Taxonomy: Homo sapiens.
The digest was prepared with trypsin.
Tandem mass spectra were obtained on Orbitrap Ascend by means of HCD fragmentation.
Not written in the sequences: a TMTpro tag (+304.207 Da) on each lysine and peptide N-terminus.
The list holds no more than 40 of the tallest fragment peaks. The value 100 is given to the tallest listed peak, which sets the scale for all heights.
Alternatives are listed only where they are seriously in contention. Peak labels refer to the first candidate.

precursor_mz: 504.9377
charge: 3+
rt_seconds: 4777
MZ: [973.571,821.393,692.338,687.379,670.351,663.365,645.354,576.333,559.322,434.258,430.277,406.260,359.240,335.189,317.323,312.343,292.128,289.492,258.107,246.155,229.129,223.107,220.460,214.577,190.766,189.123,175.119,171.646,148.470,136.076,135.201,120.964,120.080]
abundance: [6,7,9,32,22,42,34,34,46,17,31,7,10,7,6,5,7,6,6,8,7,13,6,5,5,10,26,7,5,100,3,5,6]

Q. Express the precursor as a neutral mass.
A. Multiplying (m/z − 1.00728) by 3 gives a neutral mass of 1511.791 Da.

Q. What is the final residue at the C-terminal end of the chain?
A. R = arginine.

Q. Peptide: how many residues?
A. Length: 11 residues.

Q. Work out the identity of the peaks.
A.
175.119	y1 +R
246.155	y2 +A
359.240	y3 +L
430.277	y4 +A
559.322	y5 +E
687.379	y6 +Q
434.258	b1 +E
576.333	b3 +AA
663.365	b4 +S
229.129	y2-17
670.351	y6-17
335.189	y6-18^2
645.354	b4-18
406.260	a1
258.107	int(QE)
292.128	int(YQ)
136.076	Imm-Y

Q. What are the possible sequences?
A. EAASYQEALAR [99%]

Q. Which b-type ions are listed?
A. b1, b3 and b4.

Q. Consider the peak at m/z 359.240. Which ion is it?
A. The identity of the m/z 359.240 peak is y3: the last 3 residues (LAR), charge 1+.

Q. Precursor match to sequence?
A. Error +0.5 ppm vs. calculated m/z 504.9374.